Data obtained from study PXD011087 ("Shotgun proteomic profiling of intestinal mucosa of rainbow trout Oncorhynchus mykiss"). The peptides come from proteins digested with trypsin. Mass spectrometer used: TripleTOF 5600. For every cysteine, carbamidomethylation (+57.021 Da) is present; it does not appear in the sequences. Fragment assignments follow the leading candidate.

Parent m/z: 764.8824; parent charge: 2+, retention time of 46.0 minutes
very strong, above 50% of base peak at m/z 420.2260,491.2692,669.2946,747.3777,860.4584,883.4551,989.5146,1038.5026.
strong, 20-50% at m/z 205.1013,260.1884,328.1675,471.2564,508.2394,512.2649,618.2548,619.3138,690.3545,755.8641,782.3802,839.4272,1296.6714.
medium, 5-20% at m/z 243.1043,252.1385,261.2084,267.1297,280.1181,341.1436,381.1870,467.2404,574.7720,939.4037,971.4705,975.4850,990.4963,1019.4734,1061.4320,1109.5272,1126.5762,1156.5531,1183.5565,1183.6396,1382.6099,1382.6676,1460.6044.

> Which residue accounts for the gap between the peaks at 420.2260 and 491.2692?
The gap equals 71.0432 and corresponds to alanine (A), which has a residue mass of 71.0371.

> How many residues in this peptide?
The peptide is 15 residues long.

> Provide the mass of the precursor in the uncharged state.
It comes to 1527.750 Da, via (m/z − 1.00728) × 2.

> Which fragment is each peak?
{"420.2260": "y3", "491.2692": "y4", "619.3138": "y6", "690.3545": "y7", "747.3777": "y8", "860.4584": "y9", "989.5146": "y10", "1126.5762": "y11", "1296.6714": "y13", "669.2946": "b6", "782.3802": "b7", "1038.5026": "b11", "1109.5272": "b12", "1382.6676": "b14", "328.1675": "b3-H2O", "205.1013": "a2", "755.8641": "precursor-H2O++"}

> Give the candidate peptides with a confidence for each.
MTLGHEIGAGAACLK
Conf.: 99%

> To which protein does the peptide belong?
Testin (A0A8K9UZG5), residues 10 to 24 (other genes whose proteins hold it: 3).

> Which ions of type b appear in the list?
b6, b7, b11, b12 and b14.

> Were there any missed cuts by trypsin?
No missed cleavages.

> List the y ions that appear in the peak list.
y3, y4, y6, y7, y8, y9, y10, y11 and y13.